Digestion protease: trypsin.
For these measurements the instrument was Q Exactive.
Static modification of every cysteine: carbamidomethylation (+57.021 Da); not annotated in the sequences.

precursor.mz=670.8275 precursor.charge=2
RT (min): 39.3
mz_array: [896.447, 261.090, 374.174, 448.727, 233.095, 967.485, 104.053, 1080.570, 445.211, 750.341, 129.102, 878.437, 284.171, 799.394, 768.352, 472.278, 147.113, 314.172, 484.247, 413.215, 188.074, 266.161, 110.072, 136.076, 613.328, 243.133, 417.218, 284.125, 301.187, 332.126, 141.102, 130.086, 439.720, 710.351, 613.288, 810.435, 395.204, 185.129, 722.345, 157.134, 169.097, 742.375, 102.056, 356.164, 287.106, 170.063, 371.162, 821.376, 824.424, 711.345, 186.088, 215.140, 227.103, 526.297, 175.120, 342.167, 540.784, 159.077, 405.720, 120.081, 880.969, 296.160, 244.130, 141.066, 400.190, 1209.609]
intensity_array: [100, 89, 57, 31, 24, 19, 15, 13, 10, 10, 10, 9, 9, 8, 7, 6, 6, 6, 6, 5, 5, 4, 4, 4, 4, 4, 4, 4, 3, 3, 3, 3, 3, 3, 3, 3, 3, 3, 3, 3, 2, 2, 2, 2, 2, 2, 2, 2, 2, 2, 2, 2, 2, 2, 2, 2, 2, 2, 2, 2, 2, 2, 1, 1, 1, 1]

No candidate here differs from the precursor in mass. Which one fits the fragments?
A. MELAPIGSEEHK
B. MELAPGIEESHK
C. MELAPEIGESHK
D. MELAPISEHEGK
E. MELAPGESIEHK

E, peptide MELAPGESIEHK. The counts of b and y ions that match are 14 for A, 14 for B, 13 for C, 13 for D and 17 for E.

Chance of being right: 99%
Peak assignments: 102.056 (Imm-E), 104.053 (Imm-M), 110.072 (Imm-H), 129.102 (y1-H2O), 130.086 (y1-NH3), 141.102 (int. AP-CO), 147.113 (y1), 157.134 (int. LA-CO), 169.097 (int. AP), 185.129 (int. LA), 215.140 (int. EL-CO), 233.095 (a2), 243.133 (int. EL), 261.090 (b2), 266.161 (y2-H2O), 284.125 (int. PGE), 284.171 (y2), 296.160 (int. ELA-H2O), 314.172 (int. ELA), 356.164 (b3-H2O), 374.174 (b3), 395.204 (y3-H2O), 413.215 (y3), 417.218 (a4), 439.720 (y8-H2O++), 445.211 (b4), 448.727 (y8++), 484.247 (y9++), 526.297 (y4), 540.784 (y10++), 613.328 (y5), 742.375 (y6), 799.394 (y7), 878.437 (y8-H2O), 896.447 (y8), 967.485 (y9), 1080.570 (y10), 1209.609 (y11)